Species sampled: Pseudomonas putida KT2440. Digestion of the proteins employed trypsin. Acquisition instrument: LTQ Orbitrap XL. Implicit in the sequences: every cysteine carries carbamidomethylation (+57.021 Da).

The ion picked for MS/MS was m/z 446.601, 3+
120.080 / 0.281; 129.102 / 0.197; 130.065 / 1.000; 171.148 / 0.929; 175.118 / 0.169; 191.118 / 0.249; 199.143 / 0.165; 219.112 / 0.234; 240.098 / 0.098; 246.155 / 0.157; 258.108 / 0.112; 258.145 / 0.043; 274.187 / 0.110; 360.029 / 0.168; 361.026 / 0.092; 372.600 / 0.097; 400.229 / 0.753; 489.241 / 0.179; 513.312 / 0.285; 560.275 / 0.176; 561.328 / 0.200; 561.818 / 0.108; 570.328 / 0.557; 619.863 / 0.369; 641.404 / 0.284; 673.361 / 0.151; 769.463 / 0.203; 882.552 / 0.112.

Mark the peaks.
171.148 a2+, 400.229 y3+, 570.328 y9++, 619.863 y10++, 513.312 y4+, 641.404 y5+, 769.463 y6+, 561.328 y9-H2O++, 175.118 y1+, 199.143 b2+, 258.108 int(EQ), 882.552 y7+, 561.818 y9-NH3++, 240.098 int(EQ-H2O)

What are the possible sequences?
VVEQLQKLPQR (prob. 99%)

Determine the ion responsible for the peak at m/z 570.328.
The identity of the m/z 570.328 peak is y9++: the last 9 residues (EQLQKLPQR), charge 2+.

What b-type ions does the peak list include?
b2.

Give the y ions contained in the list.
y1, y3, y4, y5, y6, y7, y9 and y10.

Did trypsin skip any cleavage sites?
n = 1; after K7.